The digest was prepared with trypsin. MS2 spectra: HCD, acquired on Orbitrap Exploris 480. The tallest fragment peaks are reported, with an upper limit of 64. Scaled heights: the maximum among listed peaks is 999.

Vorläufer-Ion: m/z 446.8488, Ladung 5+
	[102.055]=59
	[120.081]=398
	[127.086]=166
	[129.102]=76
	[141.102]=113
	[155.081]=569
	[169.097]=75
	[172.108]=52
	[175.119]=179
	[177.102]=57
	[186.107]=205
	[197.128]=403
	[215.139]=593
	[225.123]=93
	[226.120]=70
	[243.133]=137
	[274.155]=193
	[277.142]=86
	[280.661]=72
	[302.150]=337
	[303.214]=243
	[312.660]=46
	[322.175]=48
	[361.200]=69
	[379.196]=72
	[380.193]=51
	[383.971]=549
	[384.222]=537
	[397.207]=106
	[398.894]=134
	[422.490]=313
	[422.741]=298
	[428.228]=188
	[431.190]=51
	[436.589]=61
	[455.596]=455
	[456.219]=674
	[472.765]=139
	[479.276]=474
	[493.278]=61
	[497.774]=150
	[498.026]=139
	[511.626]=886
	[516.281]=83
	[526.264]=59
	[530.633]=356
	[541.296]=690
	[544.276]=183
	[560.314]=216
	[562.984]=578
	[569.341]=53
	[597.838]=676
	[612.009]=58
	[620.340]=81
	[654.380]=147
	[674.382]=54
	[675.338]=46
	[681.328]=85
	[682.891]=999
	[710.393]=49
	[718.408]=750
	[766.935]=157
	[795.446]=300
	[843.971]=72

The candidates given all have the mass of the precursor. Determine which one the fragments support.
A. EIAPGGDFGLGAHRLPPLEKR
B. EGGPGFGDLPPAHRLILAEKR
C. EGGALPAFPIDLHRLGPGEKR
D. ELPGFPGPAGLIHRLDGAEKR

Choose D, ELPGFPGPAGLIHRLDGAEKR. Count the b and y ions that match: 3 for A, 2 for B, 3 for C and 26 for D.

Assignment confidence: firm
Fragment matches: [(102.055, "a1"), (120.081, "Imm-F"), (127.086, "internal PG-28"), (141.102, "internal PA-28"), (155.081, "internal PG"), (169.097, "internal PA"), (175.119, "y1"), (215.139, "a2"), (225.123, "b2-18"), (226.120, "internal GPA"), (243.133, "b2"), (280.661, "y5^2"), (302.150, "internal PGF"), (303.214, "y2"), (322.175, "b3-18"), (361.200, "y9^3"), (379.196, "b4-18"), (380.193, "internal PGPAG"), (397.207, "b4"), (398.894, "y10^3"), (436.589, "y11^3"), (455.596, "y12^3"), (472.765, "y8^2"), (479.276, "y13^3"), (493.278, "internal PGPAGL"), (511.626, "y14^3"), (516.281, "a5"), (526.264, "b5-18"), (530.633, "y15^3"), (541.296, "y9^2"), (544.276, "b5"), (560.314, "y5"), (562.984, "y16^3"), (597.838, "y10^2"), (612.009, "y17^3"), (654.380, "y11^2"), (674.382, "y12-17^2"), (675.338, "y6"), (682.891, "y12^2"), (718.408, "y13^2"), (766.935, "y14^2"), (795.446, "y15^2"), (843.971, "y16^2")]